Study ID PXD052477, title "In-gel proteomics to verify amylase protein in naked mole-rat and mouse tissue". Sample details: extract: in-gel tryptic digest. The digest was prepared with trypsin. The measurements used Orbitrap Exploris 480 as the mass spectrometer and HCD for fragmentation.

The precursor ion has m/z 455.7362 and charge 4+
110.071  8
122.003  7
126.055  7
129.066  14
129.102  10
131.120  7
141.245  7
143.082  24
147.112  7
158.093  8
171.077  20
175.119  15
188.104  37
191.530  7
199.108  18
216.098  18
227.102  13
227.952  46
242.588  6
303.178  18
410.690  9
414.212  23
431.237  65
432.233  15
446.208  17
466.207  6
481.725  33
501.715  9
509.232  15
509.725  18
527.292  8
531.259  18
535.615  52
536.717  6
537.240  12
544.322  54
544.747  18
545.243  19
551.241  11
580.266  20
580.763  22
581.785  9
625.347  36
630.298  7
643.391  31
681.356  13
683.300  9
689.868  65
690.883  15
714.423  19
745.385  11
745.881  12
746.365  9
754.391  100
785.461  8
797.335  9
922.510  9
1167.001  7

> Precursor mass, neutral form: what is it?
Using (m/z − 1.00728) × 4, the mass is 1818.916 Da.

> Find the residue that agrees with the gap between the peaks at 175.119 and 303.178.
The spacing of 128.059 matches glutamine (Q), whose residue mass is 128.059.

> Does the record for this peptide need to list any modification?
Nope.

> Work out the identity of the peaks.
175.119  y1
303.178  y2
431.237  y3
544.322  y4
643.391  y5
714.423  y6
785.461  y7
625.347  y11^2+
689.868  y12^2+
754.391  y13^2+
535.615  y14^3+
216.098  b2
158.093  y1-NH3
414.212  y3-NH3
527.292  y4-NH3
681.356  y12-NH3^2+
745.385  y13-H2O^2+
745.881  y13-NH3^2+
509.232  b9-H2O^2+
509.725  b9-NH3^2+
544.747  b10-H2O^2+
545.243  b10-NH3^2+
580.266  b11-H2O^2+
580.763  b11-NH3^2+
630.298  b12-NH3^2+
188.104  a2
143.082  int. AA
199.108  int. TP
227.102  int. PE
110.071  imm(H)

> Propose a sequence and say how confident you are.
NTPEEGNRHAAVLQQR [0.99]

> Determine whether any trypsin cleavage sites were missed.
Yes; the enzyme missed 1, after R8.

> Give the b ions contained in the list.
b2.

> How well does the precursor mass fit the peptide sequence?
Referenced to the computed m/z of 455.7344, the error is +3.9 ppm.

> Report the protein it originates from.
Formimidoyltransferase-cyclodeaminase (Ftcd, A0AAX6QSK1, Heterocephalus glaber), residues 488 to 503; it is shared, with other genes numbering 1.